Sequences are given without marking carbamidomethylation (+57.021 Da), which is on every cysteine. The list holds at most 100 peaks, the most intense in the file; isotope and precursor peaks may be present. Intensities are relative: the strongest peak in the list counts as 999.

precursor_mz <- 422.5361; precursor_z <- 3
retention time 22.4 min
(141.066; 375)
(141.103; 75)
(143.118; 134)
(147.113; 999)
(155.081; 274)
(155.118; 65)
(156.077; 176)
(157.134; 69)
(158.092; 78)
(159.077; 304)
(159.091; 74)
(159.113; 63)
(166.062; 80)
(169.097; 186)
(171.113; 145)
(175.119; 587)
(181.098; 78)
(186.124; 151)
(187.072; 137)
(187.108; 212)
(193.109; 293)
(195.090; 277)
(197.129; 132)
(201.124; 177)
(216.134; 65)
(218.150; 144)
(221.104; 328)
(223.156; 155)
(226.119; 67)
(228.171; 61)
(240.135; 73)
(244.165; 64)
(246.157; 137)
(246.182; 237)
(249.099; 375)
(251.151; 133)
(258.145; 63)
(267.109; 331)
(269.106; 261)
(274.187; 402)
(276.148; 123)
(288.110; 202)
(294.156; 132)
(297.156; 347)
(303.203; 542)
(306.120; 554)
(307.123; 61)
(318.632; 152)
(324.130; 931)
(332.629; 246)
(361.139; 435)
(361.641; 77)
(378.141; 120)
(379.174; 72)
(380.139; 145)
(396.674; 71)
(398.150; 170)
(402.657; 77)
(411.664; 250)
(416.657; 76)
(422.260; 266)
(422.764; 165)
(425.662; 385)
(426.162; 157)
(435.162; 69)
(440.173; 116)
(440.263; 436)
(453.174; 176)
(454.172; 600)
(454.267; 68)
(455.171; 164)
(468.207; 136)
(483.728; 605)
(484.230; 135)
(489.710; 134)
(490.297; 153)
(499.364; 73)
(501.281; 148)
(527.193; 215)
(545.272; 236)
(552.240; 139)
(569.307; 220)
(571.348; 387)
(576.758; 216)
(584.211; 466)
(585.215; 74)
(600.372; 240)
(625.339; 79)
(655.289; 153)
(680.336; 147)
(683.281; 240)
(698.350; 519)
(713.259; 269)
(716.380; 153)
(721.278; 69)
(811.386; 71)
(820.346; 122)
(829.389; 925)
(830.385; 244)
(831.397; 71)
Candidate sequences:
  IGEHMEEHGVK	firm, 99%
Matched intensity: 38%
Bond coverage: 10 of 10
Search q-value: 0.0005
Order not shown by the fragments: none
Peak assignments: {"143.118": "a2", "147.113": "y1", "171.113": "b2", "228.171": "y2-H2O", "246.182": "y2", "276.148": "y5-H2O++", "294.156": "internal-HGV", "303.203": "y3", "306.120": "internal-GEH-H2O", "307.123": "internal-GEH-H2O isotope", "324.130": "internal-GEH", "380.139": "internal-EHM-H2O", "398.150": "internal-EHM", "440.263": "y4", "453.174": "internal-EEHG", "455.171": "internal-GEHM", "483.728": "y8++", "484.230": "y8++ isotope", "527.193": "internal-EHME", "569.307": "y5", "576.758": "y10++", "680.336": "y6-H2O", "698.350": "y6", "811.386": "y7-H2O", "829.389": "y7", "830.385": "y7 isotope"}

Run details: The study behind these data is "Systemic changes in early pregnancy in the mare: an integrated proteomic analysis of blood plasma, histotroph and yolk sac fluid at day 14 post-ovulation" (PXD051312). Organism of origin: Equus caballus. Plasma lysed in Na2CO3 with inhibitors, sonicated, urea/thiourea denatured, reduced (DTT), alkylated (iodoacetamide), Lys-C/trypsin digested, lipids precipitated with formic acid, desalted; processed in batches of 12; LC-MS/MS on Orbitrap (Exactive Plus / Exploris 480). The digesting enzyme was trypsin. Fragmentation by HCD.